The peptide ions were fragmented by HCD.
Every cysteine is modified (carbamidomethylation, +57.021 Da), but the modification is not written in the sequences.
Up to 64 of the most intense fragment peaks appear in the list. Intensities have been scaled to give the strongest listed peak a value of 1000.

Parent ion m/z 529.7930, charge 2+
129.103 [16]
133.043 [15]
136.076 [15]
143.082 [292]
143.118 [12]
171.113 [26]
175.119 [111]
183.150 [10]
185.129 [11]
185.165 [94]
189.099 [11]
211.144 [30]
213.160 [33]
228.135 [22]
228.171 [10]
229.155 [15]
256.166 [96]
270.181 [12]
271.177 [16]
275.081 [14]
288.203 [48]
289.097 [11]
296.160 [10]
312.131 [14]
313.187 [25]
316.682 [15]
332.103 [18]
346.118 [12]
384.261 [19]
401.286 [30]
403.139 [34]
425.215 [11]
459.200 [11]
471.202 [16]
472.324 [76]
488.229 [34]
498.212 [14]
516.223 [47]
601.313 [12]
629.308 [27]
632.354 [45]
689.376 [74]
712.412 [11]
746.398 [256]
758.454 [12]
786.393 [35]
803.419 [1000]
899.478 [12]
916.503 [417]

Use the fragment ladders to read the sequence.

Precursor m/z 529.7930, charge 2+, neutral mass 1057.571 Da.

y ladder, starting at 19.018 for water plus a proton, read from the C-terminus:
y1 175.119: +156.101 = R
y2 288.203: +113.084 = L/I
y3 401.286: +113.083 = L/I
y4 472.324: +71.038 = A
y5 632.354: +160.030 = C(+57.02)
y6 689.376: +57.022 = G
y7 746.398: +57.022 = G
y8 803.419: +57.021 = G
y9 916.503: +113.084 = L/I
The whole peptide (MH+) lies 142.08 above the last y ion, matching perhaps A + A

Reading from the N-terminal end, the b series starts at a proton (1.007):
b 143.082: +142.075 = perhaps A + A
b 256.166: +113.084 = L/I
b 313.187: +57.021 = G

Together the steps give [142.075 Da]LGGGCALLR, with each open stretch written as its mass. Each L may be isoleucine.

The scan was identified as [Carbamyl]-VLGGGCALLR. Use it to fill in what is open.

142.075 = [Carbamyl]-V (calculated 142.074)
Total: 1057.570 Da calculated, 1057.571 Da from the precursor.

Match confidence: 0.99
Peaks accounted for: 175.119 [y1]; 288.203 [y2]; 401.286 [y3]; 472.324 [y4]; 632.354 [y5]; 316.682 [y5^2]; 689.376 [y6]; 746.398 [y7]; 803.419 [y8]; 916.503 [y9]; 143.082 [b1]; 256.166 [b2]; 313.187 [b3]; 271.177 [y2-NH3]; 384.261 [y3-NH3]; 786.393 [y8-NH3]; 899.478 [y9-NH3]; 228.171 [a2]; 143.118 [int LG-CO]; 171.113 [int LG]; 185.129 [int AL]; 228.135 [int LGG]; 275.081 [int GGC]; 289.097 [int GCA]; 332.103 [int GGGC]; 346.118 [int GGCA]; 133.043 [imm(C(cam))]